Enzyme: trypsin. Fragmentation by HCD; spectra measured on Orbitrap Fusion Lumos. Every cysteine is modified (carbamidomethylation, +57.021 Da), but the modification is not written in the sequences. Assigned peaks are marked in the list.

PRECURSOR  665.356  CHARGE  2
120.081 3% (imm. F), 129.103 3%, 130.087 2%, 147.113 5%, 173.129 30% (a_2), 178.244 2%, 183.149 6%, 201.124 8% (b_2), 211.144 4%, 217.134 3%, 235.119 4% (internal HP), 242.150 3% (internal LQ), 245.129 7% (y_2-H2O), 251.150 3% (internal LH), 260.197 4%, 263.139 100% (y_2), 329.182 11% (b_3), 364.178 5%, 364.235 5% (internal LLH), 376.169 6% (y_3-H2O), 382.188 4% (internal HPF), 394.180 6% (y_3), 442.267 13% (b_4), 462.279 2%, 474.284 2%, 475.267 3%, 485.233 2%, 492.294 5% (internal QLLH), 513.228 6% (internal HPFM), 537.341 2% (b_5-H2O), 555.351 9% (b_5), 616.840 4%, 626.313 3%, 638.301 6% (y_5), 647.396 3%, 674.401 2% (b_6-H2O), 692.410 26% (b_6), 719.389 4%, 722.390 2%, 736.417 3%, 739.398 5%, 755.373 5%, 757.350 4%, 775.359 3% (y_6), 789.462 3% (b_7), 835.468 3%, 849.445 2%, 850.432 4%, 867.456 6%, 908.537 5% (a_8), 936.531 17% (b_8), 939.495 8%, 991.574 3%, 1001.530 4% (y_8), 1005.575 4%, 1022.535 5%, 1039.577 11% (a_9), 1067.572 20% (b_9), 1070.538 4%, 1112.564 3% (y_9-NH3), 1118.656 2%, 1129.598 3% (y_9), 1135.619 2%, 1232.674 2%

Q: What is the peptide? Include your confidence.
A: SLQLLHPFMPF
Match probability: 0.99

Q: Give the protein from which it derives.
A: Valine--tRNA ligase (valS, Q2RL27), residues 679 to 689; it is shared, with other genes numbering 1.

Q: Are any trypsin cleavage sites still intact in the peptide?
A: No.